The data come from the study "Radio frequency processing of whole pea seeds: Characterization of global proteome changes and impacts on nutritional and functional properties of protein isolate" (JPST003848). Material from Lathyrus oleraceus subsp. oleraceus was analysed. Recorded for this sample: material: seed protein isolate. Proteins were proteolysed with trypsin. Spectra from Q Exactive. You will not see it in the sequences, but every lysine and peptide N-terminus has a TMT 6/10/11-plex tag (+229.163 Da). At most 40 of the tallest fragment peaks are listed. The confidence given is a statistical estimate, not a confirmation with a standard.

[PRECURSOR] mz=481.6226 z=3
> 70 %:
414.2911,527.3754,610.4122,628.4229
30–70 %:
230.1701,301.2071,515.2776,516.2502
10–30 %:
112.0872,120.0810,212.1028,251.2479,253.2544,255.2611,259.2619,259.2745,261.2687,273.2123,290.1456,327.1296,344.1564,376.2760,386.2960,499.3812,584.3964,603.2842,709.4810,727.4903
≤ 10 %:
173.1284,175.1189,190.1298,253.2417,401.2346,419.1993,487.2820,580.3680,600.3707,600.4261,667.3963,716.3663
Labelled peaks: {"R-NH3 immonium": 112.0872, "y1+": 175.1189, "tag ion": 230.1701, "a1+": 273.2123, "y2+": 290.1456, "b1+": 301.2071, "a2+": 386.2960, "b2+": 414.2911, "a3+": 499.3812, "y9++": 515.2776, "b3+": 527.3754, "a4+": 600.4261, "b4-H2O+": 610.4122, "b4+": 628.4229, "b5-H2O+": 709.4810, "b5+": 727.4903}
ID: AILTVLTPDDR
Probability: 75%
Not ruled out: none of these 25%